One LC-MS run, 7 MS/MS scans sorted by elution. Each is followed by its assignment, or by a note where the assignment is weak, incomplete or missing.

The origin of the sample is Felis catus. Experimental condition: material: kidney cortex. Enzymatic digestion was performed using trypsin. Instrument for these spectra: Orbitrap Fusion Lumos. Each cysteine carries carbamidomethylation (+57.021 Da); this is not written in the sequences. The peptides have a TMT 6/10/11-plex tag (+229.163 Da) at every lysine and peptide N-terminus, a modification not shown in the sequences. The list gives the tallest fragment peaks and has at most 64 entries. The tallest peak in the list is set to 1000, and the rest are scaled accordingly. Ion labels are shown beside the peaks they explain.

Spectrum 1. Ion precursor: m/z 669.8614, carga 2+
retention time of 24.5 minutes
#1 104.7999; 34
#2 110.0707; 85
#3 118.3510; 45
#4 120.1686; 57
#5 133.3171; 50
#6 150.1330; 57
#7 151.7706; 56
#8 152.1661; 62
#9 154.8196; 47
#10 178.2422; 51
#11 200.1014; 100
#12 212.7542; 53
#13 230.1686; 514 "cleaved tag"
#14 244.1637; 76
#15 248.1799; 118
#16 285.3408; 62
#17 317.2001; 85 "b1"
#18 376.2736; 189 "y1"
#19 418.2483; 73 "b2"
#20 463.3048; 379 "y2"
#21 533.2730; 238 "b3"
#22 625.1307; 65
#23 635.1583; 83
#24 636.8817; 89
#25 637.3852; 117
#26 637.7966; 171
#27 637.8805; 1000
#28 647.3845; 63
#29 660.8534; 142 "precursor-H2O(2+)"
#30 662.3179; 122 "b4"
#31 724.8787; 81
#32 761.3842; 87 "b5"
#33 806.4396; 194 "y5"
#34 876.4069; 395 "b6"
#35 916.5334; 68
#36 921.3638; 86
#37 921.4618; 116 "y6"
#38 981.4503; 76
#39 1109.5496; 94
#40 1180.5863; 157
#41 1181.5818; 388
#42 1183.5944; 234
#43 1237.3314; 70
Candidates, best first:
  STDEVDSK (near certain, 99%)
Modifications: only the fixed ones | Monoisotopic mass: 1337.7080 Da | Precursor mass error: +0.2 ppm | Source protein: Spectrin beta chain (SPTBN1, A0ABI7VQT8)

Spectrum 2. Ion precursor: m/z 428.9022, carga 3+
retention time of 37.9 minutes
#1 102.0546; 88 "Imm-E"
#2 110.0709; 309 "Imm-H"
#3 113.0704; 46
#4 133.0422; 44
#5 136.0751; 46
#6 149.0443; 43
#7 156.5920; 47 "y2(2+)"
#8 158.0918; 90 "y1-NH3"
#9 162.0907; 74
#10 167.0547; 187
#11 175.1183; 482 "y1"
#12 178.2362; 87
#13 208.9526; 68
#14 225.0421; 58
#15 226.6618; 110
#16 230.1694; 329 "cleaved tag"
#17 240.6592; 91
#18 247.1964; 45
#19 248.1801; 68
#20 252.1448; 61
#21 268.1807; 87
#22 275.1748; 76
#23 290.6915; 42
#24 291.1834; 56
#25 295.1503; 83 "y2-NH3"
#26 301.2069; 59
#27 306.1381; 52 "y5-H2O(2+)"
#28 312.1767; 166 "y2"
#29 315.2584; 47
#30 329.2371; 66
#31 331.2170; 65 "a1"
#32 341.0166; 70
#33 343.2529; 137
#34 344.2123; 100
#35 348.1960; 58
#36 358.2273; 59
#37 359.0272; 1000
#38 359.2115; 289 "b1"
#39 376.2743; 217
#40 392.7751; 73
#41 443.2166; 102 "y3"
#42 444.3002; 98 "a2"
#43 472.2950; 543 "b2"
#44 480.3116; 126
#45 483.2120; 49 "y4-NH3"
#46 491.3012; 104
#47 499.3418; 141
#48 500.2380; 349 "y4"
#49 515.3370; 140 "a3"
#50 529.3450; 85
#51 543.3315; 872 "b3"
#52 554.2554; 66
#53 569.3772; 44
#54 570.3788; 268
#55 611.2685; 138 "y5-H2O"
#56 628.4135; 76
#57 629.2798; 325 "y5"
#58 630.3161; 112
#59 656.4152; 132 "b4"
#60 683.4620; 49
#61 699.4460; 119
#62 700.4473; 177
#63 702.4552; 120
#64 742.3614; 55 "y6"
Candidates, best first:
  ELAIEGMHR (near certain, 99%)
Modifications: only the fixed ones | Monoisotopic mass: 1283.6859 Da | Precursor mass error: -0.9 ppm | Source protein: leucine--tRNA ligase (LARS1, A0ABI7Y1U2)

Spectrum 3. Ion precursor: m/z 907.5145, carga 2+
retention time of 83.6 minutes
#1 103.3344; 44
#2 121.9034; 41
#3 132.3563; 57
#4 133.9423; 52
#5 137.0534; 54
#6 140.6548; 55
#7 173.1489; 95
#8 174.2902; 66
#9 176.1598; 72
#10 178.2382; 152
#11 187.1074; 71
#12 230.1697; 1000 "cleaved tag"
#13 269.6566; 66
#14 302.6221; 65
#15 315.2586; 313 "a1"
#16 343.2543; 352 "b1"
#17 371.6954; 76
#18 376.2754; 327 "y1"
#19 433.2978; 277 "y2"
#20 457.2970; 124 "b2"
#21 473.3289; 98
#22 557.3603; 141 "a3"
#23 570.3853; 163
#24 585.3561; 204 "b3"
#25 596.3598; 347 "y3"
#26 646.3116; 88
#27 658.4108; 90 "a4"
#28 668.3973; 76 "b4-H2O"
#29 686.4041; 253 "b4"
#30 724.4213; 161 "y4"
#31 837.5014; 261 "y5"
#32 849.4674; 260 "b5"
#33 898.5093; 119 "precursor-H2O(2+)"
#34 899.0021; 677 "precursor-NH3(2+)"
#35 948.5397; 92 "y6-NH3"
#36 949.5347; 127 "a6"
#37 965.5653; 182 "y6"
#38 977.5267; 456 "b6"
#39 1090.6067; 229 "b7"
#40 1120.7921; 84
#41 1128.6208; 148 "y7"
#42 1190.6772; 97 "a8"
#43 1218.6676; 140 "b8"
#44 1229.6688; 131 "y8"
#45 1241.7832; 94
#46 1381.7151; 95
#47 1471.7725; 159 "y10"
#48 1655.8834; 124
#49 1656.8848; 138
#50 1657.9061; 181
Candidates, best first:
  INQTYQLQYGK (near certain, 99%)
Modifications: only the fixed ones | Monoisotopic mass: 1813.0140 Da | Precursor mass error: +0.3 ppm | Source protein: Annexin (ANXA5, A0ABI7ZFW7)

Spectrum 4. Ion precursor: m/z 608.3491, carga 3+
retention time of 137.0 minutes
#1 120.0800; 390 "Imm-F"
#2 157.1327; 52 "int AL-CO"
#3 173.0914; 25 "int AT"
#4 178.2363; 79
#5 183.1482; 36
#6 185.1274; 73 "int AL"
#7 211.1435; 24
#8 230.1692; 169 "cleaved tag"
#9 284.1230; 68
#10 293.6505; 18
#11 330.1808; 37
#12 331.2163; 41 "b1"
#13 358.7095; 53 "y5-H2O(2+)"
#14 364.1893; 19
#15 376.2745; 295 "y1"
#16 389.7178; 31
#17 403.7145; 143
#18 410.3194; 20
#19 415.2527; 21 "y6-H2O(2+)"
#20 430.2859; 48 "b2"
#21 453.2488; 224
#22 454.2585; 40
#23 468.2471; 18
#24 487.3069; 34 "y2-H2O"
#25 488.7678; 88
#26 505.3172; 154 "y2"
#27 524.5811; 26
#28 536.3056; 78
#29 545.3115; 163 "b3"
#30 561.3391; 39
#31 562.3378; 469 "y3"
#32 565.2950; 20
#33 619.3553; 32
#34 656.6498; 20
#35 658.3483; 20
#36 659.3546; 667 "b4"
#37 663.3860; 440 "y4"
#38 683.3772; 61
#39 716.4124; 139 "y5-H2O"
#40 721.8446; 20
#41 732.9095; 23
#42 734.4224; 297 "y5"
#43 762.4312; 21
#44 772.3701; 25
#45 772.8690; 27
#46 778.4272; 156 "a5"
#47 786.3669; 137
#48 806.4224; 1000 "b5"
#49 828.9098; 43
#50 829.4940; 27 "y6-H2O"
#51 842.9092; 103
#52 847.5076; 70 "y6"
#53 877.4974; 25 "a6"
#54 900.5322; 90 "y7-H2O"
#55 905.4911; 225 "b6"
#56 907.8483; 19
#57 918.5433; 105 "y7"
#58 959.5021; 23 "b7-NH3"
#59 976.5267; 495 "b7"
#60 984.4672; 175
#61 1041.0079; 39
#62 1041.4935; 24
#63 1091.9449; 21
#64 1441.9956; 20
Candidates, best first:
  TVDNFVALATGEK (near certain, 99%)
Modifications: only the fixed ones | Monoisotopic mass: 1822.0242 Da | Precursor mass error: +0.7 ppm | Source protein: Peptidyl-prolyl cis-trans isomerase (PPIB, A0ABI8A4M7)

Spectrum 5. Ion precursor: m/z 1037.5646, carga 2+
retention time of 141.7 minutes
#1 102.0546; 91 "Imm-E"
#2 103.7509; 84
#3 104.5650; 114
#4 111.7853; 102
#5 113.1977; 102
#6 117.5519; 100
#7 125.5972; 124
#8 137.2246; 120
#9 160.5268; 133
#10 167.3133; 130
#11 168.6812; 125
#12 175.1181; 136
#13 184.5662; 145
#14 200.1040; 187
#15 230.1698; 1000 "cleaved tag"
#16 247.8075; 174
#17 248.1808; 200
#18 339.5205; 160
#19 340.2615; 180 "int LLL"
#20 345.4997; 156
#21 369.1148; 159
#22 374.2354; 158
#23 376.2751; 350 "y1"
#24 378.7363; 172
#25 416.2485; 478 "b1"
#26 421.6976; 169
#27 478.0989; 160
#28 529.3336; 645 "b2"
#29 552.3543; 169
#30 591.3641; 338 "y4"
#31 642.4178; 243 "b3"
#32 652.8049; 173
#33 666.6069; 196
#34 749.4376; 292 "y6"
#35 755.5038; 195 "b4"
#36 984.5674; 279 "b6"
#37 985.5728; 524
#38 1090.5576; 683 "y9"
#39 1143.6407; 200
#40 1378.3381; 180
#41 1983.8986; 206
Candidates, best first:
  WLLLNDPEDASSGAK (near certain, 99%)
Modifications: only the fixed ones | Monoisotopic mass: 2073.1148 Da | Precursor mass error: -0.1 ppm | Source protein: C2 domain-containing protein (MYOF, A0ABI7XJ63)

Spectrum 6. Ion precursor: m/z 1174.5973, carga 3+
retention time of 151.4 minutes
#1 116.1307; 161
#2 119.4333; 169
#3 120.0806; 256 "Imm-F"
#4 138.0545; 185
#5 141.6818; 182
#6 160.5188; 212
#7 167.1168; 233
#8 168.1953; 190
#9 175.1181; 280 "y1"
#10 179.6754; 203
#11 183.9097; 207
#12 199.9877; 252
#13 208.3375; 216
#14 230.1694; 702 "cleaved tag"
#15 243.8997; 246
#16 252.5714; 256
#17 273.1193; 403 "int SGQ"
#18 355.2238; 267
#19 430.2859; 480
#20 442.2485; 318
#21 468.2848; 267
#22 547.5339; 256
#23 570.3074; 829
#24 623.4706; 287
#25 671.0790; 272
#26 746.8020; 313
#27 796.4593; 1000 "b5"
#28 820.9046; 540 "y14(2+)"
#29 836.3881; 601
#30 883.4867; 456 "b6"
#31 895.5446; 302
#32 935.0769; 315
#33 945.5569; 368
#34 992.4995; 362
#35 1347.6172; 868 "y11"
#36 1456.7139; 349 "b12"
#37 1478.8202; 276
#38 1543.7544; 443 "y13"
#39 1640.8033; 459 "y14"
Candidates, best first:
  LCPPVSGQAAMDIVVNPPVPGEESFELFHR (toss-up, 60%)
  anything else (toss-up, 40%)

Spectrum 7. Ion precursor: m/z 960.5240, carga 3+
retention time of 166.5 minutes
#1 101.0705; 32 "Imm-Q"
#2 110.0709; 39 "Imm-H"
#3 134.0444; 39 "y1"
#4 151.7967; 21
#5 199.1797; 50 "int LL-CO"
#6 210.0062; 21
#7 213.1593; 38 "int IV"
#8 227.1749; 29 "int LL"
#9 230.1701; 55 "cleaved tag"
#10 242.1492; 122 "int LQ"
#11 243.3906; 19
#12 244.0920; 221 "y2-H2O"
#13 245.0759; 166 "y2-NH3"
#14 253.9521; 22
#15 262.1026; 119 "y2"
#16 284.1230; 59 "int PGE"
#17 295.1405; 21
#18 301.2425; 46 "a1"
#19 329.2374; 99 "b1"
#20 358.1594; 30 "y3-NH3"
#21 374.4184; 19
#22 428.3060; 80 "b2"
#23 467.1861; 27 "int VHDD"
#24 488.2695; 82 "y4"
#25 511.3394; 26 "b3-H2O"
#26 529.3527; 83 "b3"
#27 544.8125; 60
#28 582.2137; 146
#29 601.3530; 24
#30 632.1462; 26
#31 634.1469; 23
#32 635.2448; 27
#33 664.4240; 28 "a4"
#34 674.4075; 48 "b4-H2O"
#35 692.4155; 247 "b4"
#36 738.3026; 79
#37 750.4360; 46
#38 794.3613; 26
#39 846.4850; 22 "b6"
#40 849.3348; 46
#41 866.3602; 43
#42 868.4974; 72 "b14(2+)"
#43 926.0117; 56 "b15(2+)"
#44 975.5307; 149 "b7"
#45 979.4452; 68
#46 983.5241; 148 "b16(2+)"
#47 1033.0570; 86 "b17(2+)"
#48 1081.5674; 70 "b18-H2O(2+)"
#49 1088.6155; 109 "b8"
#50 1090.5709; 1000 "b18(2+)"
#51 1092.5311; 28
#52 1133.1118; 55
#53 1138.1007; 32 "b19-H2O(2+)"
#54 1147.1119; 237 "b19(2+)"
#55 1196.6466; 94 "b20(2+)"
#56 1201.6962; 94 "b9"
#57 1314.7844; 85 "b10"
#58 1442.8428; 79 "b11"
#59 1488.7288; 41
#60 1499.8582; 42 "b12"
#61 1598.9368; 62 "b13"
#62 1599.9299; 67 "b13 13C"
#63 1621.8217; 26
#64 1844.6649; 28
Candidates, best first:
  VVTYPGELLLQGVHDDVDIVLLQD (near certain, 99%)
Modifications: only the fixed ones | Monoisotopic mass: 2878.5531 Da | Precursor mass error: -1.0 ppm | Source protein: Costars family protein ABRACL (ABRACL, A0ABI7X2B7)